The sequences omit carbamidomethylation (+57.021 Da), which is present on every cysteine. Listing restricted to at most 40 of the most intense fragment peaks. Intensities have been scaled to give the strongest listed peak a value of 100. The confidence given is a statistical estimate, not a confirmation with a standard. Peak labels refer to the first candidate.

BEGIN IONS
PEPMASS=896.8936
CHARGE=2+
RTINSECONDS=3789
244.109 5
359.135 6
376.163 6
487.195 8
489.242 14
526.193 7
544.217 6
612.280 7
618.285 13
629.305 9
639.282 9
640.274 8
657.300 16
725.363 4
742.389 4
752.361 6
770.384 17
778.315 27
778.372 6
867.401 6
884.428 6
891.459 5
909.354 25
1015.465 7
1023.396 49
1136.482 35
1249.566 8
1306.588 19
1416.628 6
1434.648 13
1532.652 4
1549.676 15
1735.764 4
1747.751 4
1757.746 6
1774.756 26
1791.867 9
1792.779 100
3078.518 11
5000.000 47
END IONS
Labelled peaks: {"1792.779": "precursor", "1023.396": "y8", "1136.482": "y9", "778.315": "y6", "909.354": "y7", "1306.588": "y11", "770.384": "b7", "657.300": "b6", "1549.676": "y13", "489.242": "y4", "618.285": "y5", "1434.648": "y12", "629.305": "a6", "639.282": "b6-H2O", "640.274": "b6-NH3", "1249.566": "y10", "487.195": "b4", "1015.465": "b9", "544.217": "b5", "1416.628": "y12-H2O", "884.428": "b8", "359.135": "b3", "867.401": "b8-NH3", "244.109": "b2", "742.389": "a7", "1735.764": "y14", "1532.652": "y13-NH3"}
Shortlist:
1) GWDQGLLNMCEGEQR (0.99)
PTMs: only the fixed ones
Formula: C73H113N23O26S2
Cleavages seen: 11 of 14
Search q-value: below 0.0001
Residues the ladder does not order: G12-R15

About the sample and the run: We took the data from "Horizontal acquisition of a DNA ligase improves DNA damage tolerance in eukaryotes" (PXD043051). This one is from Adineta vaga. Conditions of this sample: material: whole animal soluble protein extract. The protease here was trypsin. These spectra were measured on timsTOF Pro.